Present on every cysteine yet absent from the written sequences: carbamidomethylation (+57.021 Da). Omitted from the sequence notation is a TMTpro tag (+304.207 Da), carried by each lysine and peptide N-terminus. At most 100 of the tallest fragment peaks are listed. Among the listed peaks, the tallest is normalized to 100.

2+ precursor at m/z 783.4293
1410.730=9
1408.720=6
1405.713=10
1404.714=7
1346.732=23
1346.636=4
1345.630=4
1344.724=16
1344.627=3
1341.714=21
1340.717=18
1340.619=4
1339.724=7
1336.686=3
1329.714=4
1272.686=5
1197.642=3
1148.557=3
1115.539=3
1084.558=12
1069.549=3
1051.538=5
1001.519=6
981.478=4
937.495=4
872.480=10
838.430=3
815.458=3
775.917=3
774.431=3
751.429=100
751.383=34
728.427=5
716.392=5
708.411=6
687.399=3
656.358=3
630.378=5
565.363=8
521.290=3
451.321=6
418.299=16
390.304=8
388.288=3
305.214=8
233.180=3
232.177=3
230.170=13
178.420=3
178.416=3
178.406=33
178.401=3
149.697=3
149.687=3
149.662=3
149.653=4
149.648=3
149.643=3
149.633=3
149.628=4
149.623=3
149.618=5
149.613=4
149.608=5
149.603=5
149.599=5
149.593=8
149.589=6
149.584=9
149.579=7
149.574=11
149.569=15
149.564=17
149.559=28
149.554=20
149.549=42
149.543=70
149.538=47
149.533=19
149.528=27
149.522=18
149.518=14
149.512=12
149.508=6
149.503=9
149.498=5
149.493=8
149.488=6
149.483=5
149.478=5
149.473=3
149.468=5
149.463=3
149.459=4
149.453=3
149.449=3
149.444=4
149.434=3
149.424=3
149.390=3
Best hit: LM[Oxidation]EGSYNK, probability 0.90
Calculated monoisotopic mass: 1564.8416 Da
Explained intensity: 22%
Taxon: Homo sapiens
Observed mass: 1564.844 Da
Order taken from the database: none
Labelled peaks: 305.214 intact tag, 390.304 a1, 418.299 b1, 451.321 y1, 565.363 y2, 630.378 b3-CH4SO, 687.399 b4-CH4SO, 728.427 y3, 751.429 parent-CH4SO++, 774.431 parent-H2O++, 815.458 y4, 838.430 b5, 872.480 y5, 937.495 b6-CH4SO, 1001.519 y6, 1051.538 b7-CH4SO, 1084.558 y7-CH4SO, 1115.539 b7, 1148.557 y7

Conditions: Sample organism: Homo sapiens. Conditions of this sample: strain: HCT116; material: cell lysate; extract: soluble fraction after 48-58 °C heat gradient; multiplexed treatments: water control, O-acetyl-ADP-ribose, ADP-ribose, nicotinamide, NAD, AMP (1 mM each). The proteins had been digested by trypsin. Recorded with HCD fragmentation (instrument: Orbitrap Fusion Lumos).